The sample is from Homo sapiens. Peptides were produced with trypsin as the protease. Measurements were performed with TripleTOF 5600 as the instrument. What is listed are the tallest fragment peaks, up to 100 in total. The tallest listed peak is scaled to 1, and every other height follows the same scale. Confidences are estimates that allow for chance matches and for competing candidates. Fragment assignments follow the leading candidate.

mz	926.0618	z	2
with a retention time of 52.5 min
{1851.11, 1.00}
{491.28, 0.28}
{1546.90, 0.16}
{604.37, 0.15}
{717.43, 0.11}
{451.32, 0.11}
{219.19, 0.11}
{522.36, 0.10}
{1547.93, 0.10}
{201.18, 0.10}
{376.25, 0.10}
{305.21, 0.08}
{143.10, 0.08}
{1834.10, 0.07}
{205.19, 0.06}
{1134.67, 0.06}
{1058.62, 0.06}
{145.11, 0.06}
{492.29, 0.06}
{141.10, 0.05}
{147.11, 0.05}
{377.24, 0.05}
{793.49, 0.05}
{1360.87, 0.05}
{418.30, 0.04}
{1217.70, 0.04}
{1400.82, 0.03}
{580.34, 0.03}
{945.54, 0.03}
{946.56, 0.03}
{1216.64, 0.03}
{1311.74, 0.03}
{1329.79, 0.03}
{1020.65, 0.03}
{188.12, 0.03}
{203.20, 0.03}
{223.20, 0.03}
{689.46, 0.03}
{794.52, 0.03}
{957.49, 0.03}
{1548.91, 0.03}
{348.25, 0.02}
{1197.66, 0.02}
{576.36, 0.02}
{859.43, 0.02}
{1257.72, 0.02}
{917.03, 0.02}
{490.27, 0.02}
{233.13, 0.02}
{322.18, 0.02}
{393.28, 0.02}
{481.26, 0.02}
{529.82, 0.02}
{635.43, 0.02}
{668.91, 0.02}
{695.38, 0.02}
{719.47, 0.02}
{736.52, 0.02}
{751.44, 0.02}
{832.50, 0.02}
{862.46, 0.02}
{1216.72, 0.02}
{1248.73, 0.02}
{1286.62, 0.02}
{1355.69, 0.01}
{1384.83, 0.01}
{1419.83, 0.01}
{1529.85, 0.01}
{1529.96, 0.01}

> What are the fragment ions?
451.32,y1
522.36,y2
1020.65,y7
1134.67,y8
1360.87,y10
376.25,b1
491.28,b2
604.37,b3
717.43,b4
945.54,b6
1058.62,b7
1329.79,b10
1400.82,b11
719.47,y4-17
1311.74,b10-18
348.25,a1
576.36,a3
689.46,a4

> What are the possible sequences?
(+304.21)-ADLINNLGTIAK(+304.21)
Match probability: 99%

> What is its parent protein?
Heat shock protein HSP 90-alpha A2 (HSP90AA2P, Q14568), residues 101 to 112 (not unique: other genes encoding it, 3).

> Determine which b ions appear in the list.
b1, b2, b3, b4, b6, b7, b10 and b11.